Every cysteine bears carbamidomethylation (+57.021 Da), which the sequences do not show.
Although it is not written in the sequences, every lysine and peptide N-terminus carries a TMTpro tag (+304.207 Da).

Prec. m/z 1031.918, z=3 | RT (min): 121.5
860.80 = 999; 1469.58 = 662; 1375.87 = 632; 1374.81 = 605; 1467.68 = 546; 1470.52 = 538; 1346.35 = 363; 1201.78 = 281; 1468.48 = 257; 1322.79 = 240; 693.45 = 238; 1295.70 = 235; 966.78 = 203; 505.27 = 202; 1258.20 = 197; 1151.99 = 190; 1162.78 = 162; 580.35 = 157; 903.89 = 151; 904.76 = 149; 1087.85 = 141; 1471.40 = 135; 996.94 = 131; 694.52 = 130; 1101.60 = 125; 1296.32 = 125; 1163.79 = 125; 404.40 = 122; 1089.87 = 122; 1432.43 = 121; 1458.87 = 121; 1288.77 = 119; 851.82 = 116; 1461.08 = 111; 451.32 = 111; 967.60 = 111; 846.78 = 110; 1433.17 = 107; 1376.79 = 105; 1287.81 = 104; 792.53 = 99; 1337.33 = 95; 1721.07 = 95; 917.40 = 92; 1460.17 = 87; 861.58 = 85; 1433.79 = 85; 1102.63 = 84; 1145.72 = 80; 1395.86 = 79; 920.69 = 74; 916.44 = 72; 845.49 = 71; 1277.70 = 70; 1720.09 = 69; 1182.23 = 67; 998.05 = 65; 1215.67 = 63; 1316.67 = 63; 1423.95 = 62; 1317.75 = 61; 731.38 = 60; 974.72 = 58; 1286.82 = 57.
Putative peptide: VTPENAGQWKPDELQVLEK, probability 0.99
Chemical formula: C121[13C]21H228N28[15N]6O41 | Calculated monoisotopic mass: 3092.7328 Da | Matched intensity: 50% | Backbone bonds with an ion: 15 of 18 | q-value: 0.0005 | From protein: Mediator of RNA polymerase II transcription subunit 14 (MED14, O60244) | Residues: 1265-1283 | Organism: Homo sapiens | Neutral mass: 3092.732 Da | Residues whose order the peaks leave open: P3-E4, G7-Q8, E13-L14
Interpreted peaks: 860.80: b10^2+; 1375.87: y9 M+1; 1374.81: y9; 693.45: y3; 1295.70: y17^2+; 966.78: b12^2+; 505.27: b2; 1151.99: b15^2+; 1162.78: y7; 580.35: y2; 903.89: y10^2+; 1087.85: b14^2+; 996.94: y11^2+; 694.52: y3 M+1; 1101.60: b8; 1163.79: y7 M+1; 404.40: b1; 1089.87: y13^2+; 451.32: y1; 1287.81: b9; 792.53: y4; 1102.63: b8 M+1; 1145.72: y7-NH3; 920.69: y5; 916.44: b6; 845.49: b5; 1277.70: y8; 1720.09: b10; 1182.23: y15^2+; 731.38: b4

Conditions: Derived from Homo sapiens. HEK293T lysate mixed with EGTA, CaCl2, MgCl2 or both, heated 42-62 °C, soluble fraction collected; reduced, alkylated, SP3 cleanup, LysC/trypsin digestion, TMTpro labelling, fractionation; Orbitrap Eclipse LC-MS/MS. Cleavage enzyme: trypsin. How were the spectra acquired? On Orbitrap Eclipse, using CID. Fragment m/z values are accurate only to about 0.5.